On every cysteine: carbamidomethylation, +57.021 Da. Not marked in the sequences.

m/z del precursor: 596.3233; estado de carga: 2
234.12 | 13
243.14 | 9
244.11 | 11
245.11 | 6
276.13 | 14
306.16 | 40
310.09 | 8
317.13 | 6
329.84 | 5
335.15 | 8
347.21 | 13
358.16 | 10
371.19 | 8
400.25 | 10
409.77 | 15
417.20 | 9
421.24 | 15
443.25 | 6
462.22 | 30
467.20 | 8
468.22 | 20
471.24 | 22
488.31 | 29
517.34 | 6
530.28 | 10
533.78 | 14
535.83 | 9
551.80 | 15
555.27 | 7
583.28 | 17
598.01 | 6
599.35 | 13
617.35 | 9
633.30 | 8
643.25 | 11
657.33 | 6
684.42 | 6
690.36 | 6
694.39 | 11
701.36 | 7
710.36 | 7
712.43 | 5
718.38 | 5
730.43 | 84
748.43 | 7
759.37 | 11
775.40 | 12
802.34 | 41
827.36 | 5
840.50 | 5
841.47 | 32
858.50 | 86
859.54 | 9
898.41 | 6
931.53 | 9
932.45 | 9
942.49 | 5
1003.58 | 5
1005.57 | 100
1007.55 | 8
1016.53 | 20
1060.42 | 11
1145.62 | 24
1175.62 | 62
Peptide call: WFQLEDLIK
Confidence in the match: 99%
Alternative assignments: none in contention
Modified residues: none
Calculated mass: 1190.6336 Da
Precursor error: -1.3 ppm
Intensity explained: 49%
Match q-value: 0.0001
Measured neutral mass: 1190.632 Da
Stretches of unproven order: D6-L7, I8-K9
Fragment annotation:
* 488.31 = y4
* 617.35 = y5 +E
* 730.43 = y6 +L
* 858.50 = y7 +Q
* 1005.57 = y8 +F
* 462.22 = b3 +WFQ
* 932.45 = b7
* 599.35 = y5-H2O
* 712.43 = y6-H2O
* 840.50 = y7-H2O
* 841.47 = y7-NH3
* 421.24 = y7-NH3²⁺
* 802.34 = b6-NH3
* 306.16 = a2
* 243.14 = internal LE
* 371.19 = internal QLE

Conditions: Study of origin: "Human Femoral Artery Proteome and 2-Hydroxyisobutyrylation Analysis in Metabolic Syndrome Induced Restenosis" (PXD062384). Species of origin: Homo sapiens. Digest: trypsin. Acquired on timsTOF Pro. Note that fragments of known charge are reported as if singly charged.